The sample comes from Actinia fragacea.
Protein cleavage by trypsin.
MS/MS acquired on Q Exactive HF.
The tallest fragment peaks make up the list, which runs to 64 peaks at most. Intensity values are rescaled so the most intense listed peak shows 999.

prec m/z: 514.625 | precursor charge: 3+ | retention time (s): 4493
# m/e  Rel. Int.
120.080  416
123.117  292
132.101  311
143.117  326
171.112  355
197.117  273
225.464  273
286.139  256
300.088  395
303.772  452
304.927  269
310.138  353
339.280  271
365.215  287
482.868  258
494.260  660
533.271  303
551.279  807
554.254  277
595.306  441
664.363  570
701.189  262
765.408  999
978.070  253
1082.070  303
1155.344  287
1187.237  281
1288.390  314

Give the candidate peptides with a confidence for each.
LGPPDAILGITEAFK
ID confidence: near certain, 99%

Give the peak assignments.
{"immonium F": 120.08, "a2": 143.12, "b2": 171.11, "internal-PPD": 310.14, "b4": 365.22, "y4": 494.26, "b6-H2O": 533.27, "b6": 551.28, "y5": 595.31, "b7": 664.36, "y7": 765.41}

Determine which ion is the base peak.
The peak at m/z 765.408 is assigned to y7, which represents the last 7 residues (GITEAFK), charge 1+.